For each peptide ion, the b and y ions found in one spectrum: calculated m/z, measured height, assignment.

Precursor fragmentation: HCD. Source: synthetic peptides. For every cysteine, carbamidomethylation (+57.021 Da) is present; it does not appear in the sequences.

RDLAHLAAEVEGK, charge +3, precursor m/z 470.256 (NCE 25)
147.113	7 (y1),
204.134	26 (y2),
272.135	2 (b2),
297.161	100 (b5²⁺),
333.177	7 (y3),
353.703	52 (b6²⁺),
389.222	35 (b7²⁺),
408.727	10 (y8²⁺),
424.741	18 (b8²⁺),
432.245	4 (y4),
456.257	27 (b4),
477.256	4 (y9²⁺),
489.262	43 (b9²⁺),
538.796	20 (b10²⁺),
561.288	4 (y5),
569.317	3 (y11²⁺),
593.315	50 (b5),
603.317	27 (b11²⁺),
631.828	4 (b12²⁺),
632.325	34 (y6),
703.362	66 (y7),
706.399	2 (b6),
816.446	22 (y8)

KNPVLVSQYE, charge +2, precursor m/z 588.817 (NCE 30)
148.060	37 (y1),
243.145	8 (b2),
276.679	1 (b5²⁺),
311.124	100 (y2),
326.213	10 (b6²⁺),
340.198	1 (b3),
369.729	6 (b7²⁺),
433.758	2 (b8²⁺),
439.182	4 (y3),
439.266	15 (b4),
515.290	3 (b9²⁺),
526.214	13 (y4),
552.350	32 (b5),
625.283	3 (y5),
651.419	47 (b6),
866.509	52 (b8),
934.488	3 (y8),
1029.573	9 (b9)

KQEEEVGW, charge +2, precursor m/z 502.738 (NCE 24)
205.097	54 (y1),
257.161	2 (b2),
262.119	100 (y2),
322.648	1 (b5²⁺),
361.187	9 (y3),
372.182	1 (b6²⁺),
386.203	4 (b3),
400.693	2 (b7²⁺),
490.230	2 (y4),
515.246	5 (b4),
619.272	1 (y5),
644.289	19 (b5),
743.357	81 (b6),
800.378	58 (b7)

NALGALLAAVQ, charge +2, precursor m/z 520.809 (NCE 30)
147.076	100 (y1),
186.087	12 (b2),
246.145	25 (y2),
299.171	12 (b3),
427.230	7 (b5),
540.314	8 (b6),
653.398	7 (b7),
724.435	13 (b8),
795.472	9 (b9)

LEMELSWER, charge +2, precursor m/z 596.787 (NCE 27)
175.119	6 (y1),
243.134	76 (b2),
304.162	5 (y2),
345.682	1 (y5²⁺),
374.174	10 (b3),
410.203	1 (y6²⁺),
475.724	10 (y7²⁺),
490.241	11 (y3),
503.217	9 (b4),
540.245	1 (y8²⁺),
577.273	43 (y4),
616.301	2 (b5),
690.357	42 (y5),
703.333	1 (b6),
819.400	36 (y6),
950.440	100 (y7),
1079.483	15 (y8)

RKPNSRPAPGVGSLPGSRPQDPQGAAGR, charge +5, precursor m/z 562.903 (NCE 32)
175.119	1 (y1),
187.611	1 (y4²⁺),
216.122	1 (y5²⁺),
232.140	1 (y2),
280.151	1 (y6²⁺),
285.203	1 (b2),
303.178	2 (y3),
303.179	2 (b8³⁺),
328.677	7 (y7²⁺),
335.530	1 (b9³⁺),
354.537	2 (b10³⁺),
370.220	1 (b6²⁺),
374.215	2 (y4),
386.191	1 (y8²⁺),
387.560	3 (b11³⁺),
406.567	7 (b12³⁺),
431.236	13 (y5),
435.578	5 (b13³⁺),
454.265	2 (b8²⁺),
465.236	28 (y14³⁺),
498.746	1 (y10²⁺),
502.931	1 (y15³⁺),
531.302	23 (b10²⁺),
559.295	3 (y6),
576.797	1 (y11²⁺),
580.836	9 (b11²⁺),
605.675	1 (b18³⁺),
609.347	24 (b12²⁺),
620.313	3 (y12²⁺),
648.824	14 (y13²⁺),
652.863	46 (b13²⁺),
656.347	26 (y7),
680.712	1 (b20³⁺),
697.350	100 (y14²⁺),
709.405	16 (b14²⁺),
719.054	5 (b21³⁺),
751.405	1 (b22³⁺),
753.892	2 (y15²⁺),
771.374	1 (y8),
797.408	1 (y16²⁺),
813.098	1 (b24³⁺),
825.919	2 (y17²⁺),
996.486	1 (y10)

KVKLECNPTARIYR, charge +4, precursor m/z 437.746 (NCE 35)
175.119	38 (y1),
228.171	6 (b2),
292.840	10 (y7³⁺),
338.182	4 (y2),
390.230	13 (y6²⁺),
438.756	100 (y7²⁺),
451.266	4 (y3),
495.778	25 (y8²⁺),
507.605	15 (y12³⁺),
575.793	24 (y9²⁺),
640.314	21 (y10²⁺),
696.856	34 (y11²⁺)

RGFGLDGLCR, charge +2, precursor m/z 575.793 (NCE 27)
175.119	20 (y1),
214.130	1 (b2),
335.150	2 (y2),
408.722	2 (b8²⁺),
505.255	100 (y4),
531.304	5 (b5),
620.282	3 (y5),
646.331	94 (b6),
703.352	6 (b7),
733.366	1 (y6),
790.388	3 (y7),
816.436	16 (b8),
937.456	2 (y8),
976.467	11 (b9),
994.477	15 (y9)

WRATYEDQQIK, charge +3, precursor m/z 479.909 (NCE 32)
147.113	37 (y1),
207.616	1 (b3²⁺),
258.140	6 (b4²⁺),
258.661	1 (y4²⁺),
260.197	25 (y2),
316.174	2 (y5²⁺),
339.672	3 (b5²⁺),
343.188	15 (b2),
388.255	15 (y3),
404.193	2 (b6²⁺),
414.225	11 (b3),
461.706	4 (b7²⁺),
462.227	3 (y7²⁺),
515.273	100 (b4),
516.314	20 (y4),
525.736	2 (b8²⁺),
548.269	1 (y9²⁺),
589.765	1 (b9²⁺),
626.320	10 (y10²⁺),
631.341	83 (y5),
678.336	58 (b5),
760.384	40 (y6),
807.378	14 (b6),
922.405	8 (b7),
923.447	7 (y7),
1050.464	3 (b8),
1178.522	2 (b9)

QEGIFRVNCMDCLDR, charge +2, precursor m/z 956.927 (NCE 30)
175.119	82 (y1),
563.261	100 (y4),
678.288	4 (y5),
731.383	4 (b6),
828.376	80 (y13²⁺),
892.897	5 (y14²⁺),
1083.402	14 (y8),
1182.470	13 (y9),
1350.593	58 (b11),
1738.735	24 (b14)

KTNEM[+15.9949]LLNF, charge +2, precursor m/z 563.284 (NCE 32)
166.086	53 (y1),
280.129	37 (y2),
310.639	20 (b5²⁺),
344.193	3 (b3),
473.235	9 (b4),
620.271	58 (b5),
733.355	100 (b6),
846.439	43 (b7),
960.482	16 (b8)

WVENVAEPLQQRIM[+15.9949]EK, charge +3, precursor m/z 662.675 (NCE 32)
147.113	13 (y1),
212.099	1 (y3²⁺),
276.155	7 (y2),
286.155	33 (b2),
415.198	10 (b3),
423.191	9 (y3),
474.750	4 (y7²⁺),
529.241	6 (b4),
531.292	3 (y8²⁺),
536.275	4 (y4),
579.819	100 (y9²⁺),
628.309	4 (b5),
644.340	20 (y10²⁺),
679.858	65 (y11²⁺),
692.376	6 (y5),
699.346	2 (b6),
729.393	20 (y12²⁺),
786.414	24 (y13²⁺),
820.435	10 (y6),
850.935	48 (y14²⁺),
855.935	2 (b14²⁺),
900.470	15 (y15²⁺),
948.493	13 (y7),
1061.577	4 (y8),
1158.630	62 (y9),
1287.673	12 (y10),
1358.710	15 (y11),
1457.778	2 (y12)

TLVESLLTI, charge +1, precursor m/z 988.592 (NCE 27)
215.139	49 (b2),
233.150	15 (y2),
314.207	44 (b3),
346.234	6 (y3),
443.250	57 (b4),
530.282	48 (b5),
643.366	100 (b6),
756.450	54 (b7),
857.498	28 (b8)